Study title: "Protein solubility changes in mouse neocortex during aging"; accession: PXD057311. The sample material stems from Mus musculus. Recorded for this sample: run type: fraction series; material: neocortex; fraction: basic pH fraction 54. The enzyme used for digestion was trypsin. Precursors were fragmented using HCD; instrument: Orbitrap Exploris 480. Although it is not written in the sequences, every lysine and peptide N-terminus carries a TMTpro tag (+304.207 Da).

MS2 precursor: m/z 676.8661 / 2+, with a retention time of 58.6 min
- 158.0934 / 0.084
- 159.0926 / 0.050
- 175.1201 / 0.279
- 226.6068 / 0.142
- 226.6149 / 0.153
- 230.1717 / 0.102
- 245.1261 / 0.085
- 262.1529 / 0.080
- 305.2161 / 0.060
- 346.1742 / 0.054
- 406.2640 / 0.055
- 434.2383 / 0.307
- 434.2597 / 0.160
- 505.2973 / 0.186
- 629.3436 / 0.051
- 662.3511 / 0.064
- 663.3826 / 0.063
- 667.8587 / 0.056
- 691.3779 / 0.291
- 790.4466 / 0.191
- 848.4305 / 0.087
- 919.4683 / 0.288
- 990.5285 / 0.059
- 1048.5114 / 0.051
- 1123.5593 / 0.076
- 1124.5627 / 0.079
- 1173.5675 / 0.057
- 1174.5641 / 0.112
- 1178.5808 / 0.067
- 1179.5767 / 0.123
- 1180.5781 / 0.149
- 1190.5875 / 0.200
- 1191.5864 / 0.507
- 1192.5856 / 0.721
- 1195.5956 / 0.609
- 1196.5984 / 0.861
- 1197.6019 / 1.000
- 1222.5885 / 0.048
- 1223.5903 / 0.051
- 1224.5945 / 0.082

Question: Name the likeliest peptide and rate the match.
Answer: EAWVEATSR (prob. 99%)

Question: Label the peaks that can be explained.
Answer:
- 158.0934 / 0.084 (y1-NH3)
- 159.0926 / 0.050 (immonium W)
- 175.1201 / 0.279 (y1)
- 226.6068 / 0.142 (?)
- 226.6149 / 0.153 (?)
- 230.1717 / 0.102 (?)
- 245.1261 / 0.085 (y2-NH3)
- 262.1529 / 0.080 (y2)
- 305.2161 / 0.060 (tag ion)
- 346.1742 / 0.054 (y3-NH3)
- 406.2640 / 0.055 (a1)
- 434.2383 / 0.307 (y4)
- 434.2597 / 0.160 (b1)
- 505.2973 / 0.186 (b2)
- 629.3436 / 0.051 (?)
- 662.3511 / 0.064 (y6)
- 663.3826 / 0.063 (a3)
- 667.8587 / 0.056 (prec-H2O^2)
- 691.3779 / 0.291 (b3)
- 790.4466 / 0.191 (b4)
- 848.4305 / 0.087 (y7)
- 919.4683 / 0.288 (y8)
- 990.5285 / 0.059 (b6)
- 1048.5114 / 0.051 (?)
- 1123.5593 / 0.076 (?)
- 1124.5627 / 0.079 (?)
- 1173.5675 / 0.057 (?)
- 1174.5641 / 0.112 (?)
- 1178.5808 / 0.067 (?)
- 1179.5767 / 0.123 (?)
- 1180.5781 / 0.149 (?)
- 1190.5875 / 0.200 (?)
- 1191.5864 / 0.507 (?)
- 1192.5856 / 0.721 (?)
- 1195.5956 / 0.609 (?)
- 1196.5984 / 0.861 (?)
- 1197.6019 / 1.000 (?)
- 1222.5885 / 0.048 (?)
- 1223.5903 / 0.051 (?)
- 1224.5945 / 0.082 (?)

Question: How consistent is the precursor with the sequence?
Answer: The theoretical value, m/z 676.8601, yields a relative error of +8.8 ppm.

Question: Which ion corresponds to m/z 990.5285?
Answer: Ion: b6. m/z: 990.5285. Corresponds to the first 6 residues (EAWVEA), charge 1+.